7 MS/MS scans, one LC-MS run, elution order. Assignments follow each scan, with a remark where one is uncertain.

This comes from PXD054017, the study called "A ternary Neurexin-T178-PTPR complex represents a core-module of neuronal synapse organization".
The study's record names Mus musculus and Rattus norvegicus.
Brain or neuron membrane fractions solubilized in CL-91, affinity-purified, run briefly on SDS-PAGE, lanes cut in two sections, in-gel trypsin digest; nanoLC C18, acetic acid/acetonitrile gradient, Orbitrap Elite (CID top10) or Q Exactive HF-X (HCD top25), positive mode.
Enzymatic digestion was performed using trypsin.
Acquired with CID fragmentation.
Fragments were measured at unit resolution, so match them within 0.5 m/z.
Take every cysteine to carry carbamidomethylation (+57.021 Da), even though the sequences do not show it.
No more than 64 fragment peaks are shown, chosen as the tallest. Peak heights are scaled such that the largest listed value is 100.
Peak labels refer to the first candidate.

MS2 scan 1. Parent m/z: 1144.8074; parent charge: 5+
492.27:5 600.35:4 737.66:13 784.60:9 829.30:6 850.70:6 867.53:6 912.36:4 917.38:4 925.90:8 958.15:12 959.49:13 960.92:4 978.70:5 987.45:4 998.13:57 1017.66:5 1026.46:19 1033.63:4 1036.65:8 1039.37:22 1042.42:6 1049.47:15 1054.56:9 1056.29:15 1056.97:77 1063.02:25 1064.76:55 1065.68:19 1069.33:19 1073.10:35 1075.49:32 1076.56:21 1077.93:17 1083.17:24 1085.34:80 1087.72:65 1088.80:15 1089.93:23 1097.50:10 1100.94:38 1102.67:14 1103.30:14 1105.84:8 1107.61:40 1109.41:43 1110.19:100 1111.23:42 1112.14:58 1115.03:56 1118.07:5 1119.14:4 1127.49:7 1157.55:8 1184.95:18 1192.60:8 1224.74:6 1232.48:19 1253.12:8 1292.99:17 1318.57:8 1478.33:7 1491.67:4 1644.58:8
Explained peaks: -
Proposed peptide: no confident match

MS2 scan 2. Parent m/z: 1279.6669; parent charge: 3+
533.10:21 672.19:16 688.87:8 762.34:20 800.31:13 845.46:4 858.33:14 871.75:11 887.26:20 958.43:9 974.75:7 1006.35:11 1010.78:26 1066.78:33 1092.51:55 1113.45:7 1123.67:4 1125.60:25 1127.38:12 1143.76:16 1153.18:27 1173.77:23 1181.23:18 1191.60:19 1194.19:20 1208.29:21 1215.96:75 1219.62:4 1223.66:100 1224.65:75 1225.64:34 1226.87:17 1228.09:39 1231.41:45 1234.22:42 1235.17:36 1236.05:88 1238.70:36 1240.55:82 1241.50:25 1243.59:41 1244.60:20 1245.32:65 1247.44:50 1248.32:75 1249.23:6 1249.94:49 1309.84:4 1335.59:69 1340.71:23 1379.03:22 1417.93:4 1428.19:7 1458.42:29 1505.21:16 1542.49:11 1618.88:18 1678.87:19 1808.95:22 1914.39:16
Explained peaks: -
Proposed peptide: unknown

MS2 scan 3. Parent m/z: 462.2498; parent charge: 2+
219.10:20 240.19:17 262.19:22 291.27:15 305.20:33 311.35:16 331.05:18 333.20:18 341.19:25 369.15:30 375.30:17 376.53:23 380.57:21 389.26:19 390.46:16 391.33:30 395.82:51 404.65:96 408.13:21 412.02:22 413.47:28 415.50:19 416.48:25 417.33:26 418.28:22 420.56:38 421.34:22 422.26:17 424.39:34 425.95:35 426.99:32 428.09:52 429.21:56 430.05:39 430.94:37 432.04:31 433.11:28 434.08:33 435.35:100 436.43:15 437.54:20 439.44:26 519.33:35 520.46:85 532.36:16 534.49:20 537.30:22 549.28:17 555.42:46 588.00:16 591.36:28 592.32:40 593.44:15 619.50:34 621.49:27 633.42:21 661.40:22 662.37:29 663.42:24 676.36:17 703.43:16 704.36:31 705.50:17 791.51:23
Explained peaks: -
Proposed peptide: unknown

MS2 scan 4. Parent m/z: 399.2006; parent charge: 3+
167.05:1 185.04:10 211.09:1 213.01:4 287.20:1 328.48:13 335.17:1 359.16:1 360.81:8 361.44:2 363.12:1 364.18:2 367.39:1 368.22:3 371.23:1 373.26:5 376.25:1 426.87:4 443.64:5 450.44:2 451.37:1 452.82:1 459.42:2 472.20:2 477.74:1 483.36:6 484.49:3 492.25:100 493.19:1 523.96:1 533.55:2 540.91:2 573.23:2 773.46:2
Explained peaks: 492.25 -> y8^2; 328.48 -> y8^3; 185.04 -> a2; 360.81 -> y9^3; 483.36 -> y8-18^2; 443.64 -> y7^2; 213.01 -> b2; 540.91 -> y9^2
Proposed peptide: DPPLSITHCR [99%]
Molecular formula: C50H82N16O16S
Mass error: -1.3 ppm
Share of listed intensity explained: 77%

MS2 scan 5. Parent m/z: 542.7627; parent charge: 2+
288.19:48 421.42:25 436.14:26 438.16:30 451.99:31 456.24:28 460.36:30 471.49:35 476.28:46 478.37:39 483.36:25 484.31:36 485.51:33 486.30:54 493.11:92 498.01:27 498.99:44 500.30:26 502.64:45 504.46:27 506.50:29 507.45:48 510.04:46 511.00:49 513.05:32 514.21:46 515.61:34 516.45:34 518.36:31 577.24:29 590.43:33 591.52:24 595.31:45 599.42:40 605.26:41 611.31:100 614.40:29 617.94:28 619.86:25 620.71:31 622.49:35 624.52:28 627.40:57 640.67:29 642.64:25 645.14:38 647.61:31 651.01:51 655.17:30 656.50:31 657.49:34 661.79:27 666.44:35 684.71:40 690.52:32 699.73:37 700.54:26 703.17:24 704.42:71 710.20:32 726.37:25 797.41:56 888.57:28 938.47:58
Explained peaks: -
Proposed peptide: no peptide assigned

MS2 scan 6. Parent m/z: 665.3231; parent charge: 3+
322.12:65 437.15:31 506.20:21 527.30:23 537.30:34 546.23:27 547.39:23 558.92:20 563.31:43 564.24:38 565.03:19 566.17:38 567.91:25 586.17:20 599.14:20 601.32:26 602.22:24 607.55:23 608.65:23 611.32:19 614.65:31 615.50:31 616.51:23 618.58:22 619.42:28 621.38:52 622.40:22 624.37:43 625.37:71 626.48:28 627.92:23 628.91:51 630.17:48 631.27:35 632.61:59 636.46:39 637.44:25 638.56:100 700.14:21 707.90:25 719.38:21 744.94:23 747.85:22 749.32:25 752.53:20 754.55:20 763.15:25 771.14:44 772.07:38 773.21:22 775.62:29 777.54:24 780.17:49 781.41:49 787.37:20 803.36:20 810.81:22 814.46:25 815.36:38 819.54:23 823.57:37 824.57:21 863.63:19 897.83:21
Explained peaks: -
Proposed peptide: no peptide assigned

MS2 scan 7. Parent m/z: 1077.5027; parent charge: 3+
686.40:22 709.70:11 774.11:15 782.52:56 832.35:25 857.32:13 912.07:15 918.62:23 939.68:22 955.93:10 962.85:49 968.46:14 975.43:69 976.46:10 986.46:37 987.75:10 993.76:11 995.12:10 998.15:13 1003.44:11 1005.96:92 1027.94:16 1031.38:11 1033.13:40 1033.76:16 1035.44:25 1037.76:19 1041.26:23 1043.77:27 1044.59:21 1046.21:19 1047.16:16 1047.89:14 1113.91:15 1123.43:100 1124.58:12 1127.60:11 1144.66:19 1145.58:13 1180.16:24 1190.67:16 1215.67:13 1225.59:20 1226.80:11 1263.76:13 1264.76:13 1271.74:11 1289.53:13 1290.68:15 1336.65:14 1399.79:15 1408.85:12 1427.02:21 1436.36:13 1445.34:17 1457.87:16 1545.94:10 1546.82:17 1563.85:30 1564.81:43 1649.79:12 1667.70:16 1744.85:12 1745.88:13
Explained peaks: 1123.43 -> y21^2; 975.43 -> y10; 782.52 -> y15^2; 962.85 -> y18^2; 986.46 -> b9; 1563.85 -> y15; 832.35 -> y16^2; 918.62 -> y9; 686.40 -> y7; 1144.66 -> b11; 1667.70 -> b15; 912.07 -> y17^2; 968.46 -> b9-18; 1145.58 -> b11 13C; 1649.79 -> b15-18; 1408.85 -> b13; 976.46 -> y10 13C
Proposed peptide: IEEATEEALGTYTCVPYNTLGTMGQSAPAR [90%]
Molecular formula: C137H216N36O50S2
Mass error: -1.4 ppm
Share of listed intensity explained: 38%